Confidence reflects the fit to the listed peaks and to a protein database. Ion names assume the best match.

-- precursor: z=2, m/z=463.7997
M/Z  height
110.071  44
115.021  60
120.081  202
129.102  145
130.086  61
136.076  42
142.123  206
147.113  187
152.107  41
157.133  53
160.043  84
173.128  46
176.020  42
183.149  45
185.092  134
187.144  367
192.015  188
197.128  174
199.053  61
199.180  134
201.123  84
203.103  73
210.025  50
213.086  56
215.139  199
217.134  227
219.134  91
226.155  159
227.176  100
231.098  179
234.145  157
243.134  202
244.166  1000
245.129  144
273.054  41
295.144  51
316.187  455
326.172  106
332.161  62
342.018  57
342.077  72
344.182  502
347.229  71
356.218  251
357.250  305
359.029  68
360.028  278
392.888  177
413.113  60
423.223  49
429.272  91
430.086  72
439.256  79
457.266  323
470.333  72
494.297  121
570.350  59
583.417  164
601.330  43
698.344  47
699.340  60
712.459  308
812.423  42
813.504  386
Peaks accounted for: 147.113 y1 +K, 470.333 y4 +PLL, 583.417 y5 +L, 712.459 y6 +E, 813.504 y7 +T, 215.139 b2 +LT, 344.182 b3 +E, 457.266 b4 +L, 129.102 y1-H2O, 130.086 y1-NH3, 197.128 b2-H2O, 326.172 b3-H2O, 439.256 b4-H2O, 187.144 a2, 316.187 a3, 429.272 a4
Peptide candidates:
#1 LTELPLLK: 0.95
PTMs: none; Chemical formula: C44H79N9O12; Theoretical neutral mass: 925.5848 Da; Error: +0.0 ppm; Intensity explained: 38%; Backbone bonds with an ion: 5 of 7; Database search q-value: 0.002; Taxon: Mus musculus; Measured neutral mass: 925.585 Da; Termini: one end was not made by the enzyme; Stretches of unproven order: P5-L7

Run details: This sample is of Mus musculus origin. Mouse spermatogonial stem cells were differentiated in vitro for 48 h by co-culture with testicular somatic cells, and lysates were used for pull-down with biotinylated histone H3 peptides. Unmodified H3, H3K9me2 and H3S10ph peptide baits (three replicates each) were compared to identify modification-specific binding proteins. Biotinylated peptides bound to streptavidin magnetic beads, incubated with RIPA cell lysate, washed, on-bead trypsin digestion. Enzyme: trypsin. MS used: Orbitrap Fusion Lumos. Fragments with a clear isotope pattern were recalculated as singly charged ions.